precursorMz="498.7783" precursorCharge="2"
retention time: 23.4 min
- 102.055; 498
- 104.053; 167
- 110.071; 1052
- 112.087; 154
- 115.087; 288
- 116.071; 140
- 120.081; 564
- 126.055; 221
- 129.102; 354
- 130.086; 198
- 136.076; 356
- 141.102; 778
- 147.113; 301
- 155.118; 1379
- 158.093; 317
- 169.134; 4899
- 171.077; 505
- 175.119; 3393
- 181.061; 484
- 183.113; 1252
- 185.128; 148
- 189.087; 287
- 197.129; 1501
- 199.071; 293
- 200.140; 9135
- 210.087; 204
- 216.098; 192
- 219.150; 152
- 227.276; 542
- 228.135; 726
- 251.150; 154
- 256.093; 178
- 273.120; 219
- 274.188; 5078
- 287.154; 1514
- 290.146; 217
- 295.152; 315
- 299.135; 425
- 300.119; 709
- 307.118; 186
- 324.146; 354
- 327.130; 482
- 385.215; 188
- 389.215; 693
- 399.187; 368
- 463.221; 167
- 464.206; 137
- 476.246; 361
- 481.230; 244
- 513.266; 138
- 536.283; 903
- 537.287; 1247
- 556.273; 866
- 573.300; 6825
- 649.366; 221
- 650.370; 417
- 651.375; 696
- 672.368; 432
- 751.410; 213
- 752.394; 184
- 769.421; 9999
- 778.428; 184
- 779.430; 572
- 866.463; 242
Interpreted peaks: y(1) +R (175.12), y(2) +V (274.19), y(3) +D (389.22), y(4) +S (476.25), y(5) +P (573.30), y(5)²⁺ (287.15), y(6) +V (672.37), y(7) +P (769.42), y(7)²⁺ (385.22), b(2) +NI (228.14), y(1)-NH3 (158.09), y(5)-NH3 (556.27), y(7)-H2O (751.41), y(7)-NH3 (752.39), a(2) (200.14), internal PV-CO (169.13), internal PV (197.13), internal PSD (300.12), internal VPSD (399.19), imm(R-NH3) (112.09)
Match: NIPVPSDVR
Confidence in the match: 99%
Formula: C43H73N13O14; Calculated mass: 995.5400 Da; Precursor mass error: +2.1 ppm; Matched intensity: 72%; Backbone bonds with an ion: 7 of 8; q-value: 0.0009; Termini: one end was not made by the enzyme; Order taken from the database: N1-I2

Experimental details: Enzyme used for proteolysis: trypsin. MS2 fragmentation method: HCD.